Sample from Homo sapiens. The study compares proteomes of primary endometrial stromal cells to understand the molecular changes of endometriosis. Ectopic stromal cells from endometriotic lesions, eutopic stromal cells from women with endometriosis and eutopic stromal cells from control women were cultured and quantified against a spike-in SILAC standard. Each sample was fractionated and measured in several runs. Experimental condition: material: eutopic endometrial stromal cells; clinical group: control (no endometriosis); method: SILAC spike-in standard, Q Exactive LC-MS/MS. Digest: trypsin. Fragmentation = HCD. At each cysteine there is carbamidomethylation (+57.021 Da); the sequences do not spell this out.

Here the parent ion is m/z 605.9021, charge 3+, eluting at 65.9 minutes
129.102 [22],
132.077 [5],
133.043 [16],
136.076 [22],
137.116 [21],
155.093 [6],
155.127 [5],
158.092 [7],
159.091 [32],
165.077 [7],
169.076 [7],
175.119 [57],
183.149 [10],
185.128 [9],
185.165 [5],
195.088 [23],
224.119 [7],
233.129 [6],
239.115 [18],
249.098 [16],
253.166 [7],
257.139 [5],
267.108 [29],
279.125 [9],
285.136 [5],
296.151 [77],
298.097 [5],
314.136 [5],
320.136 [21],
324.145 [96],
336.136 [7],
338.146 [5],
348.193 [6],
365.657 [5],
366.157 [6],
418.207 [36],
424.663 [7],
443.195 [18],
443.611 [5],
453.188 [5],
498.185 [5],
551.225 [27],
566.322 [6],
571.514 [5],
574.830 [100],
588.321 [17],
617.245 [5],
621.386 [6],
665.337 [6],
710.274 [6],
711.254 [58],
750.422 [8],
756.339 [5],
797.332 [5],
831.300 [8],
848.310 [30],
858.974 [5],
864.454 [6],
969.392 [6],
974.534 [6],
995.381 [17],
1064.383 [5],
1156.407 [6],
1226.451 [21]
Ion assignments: 175.12 y1+, 551.23 y4+, 711.25 y5+, 848.31 y6+, 424.66 y6++, 995.38 y7+, 1226.45 y9+, 498.19 y11+++, 324.15 b2+, 158.09 y1-NH3+, 267.11 y4-H2O++, 443.20 b3-H2O+, 296.15 a2+, 257.14 int FH-CO, 285.14 int FH, 298.10 int HC, 320.14 int HEA-H2O, 338.15 int HEA, 453.19 int WHE, 133.04 imm. C(cam), 159.09 imm. W
Leading candidate: HWHEACFHCSQ(deam)CR (99%)
Modified residues: deamidation on Q11; Elemental formula: C75H102N26O22S3; Calculated mass: 1814.6824 Da; Bonds covered: 7 of 12; Source protein: Four and a half LIM domains protein 2 (FHL2, Q14192); Position in protein: 60-72; Protein's organism: Homo sapiens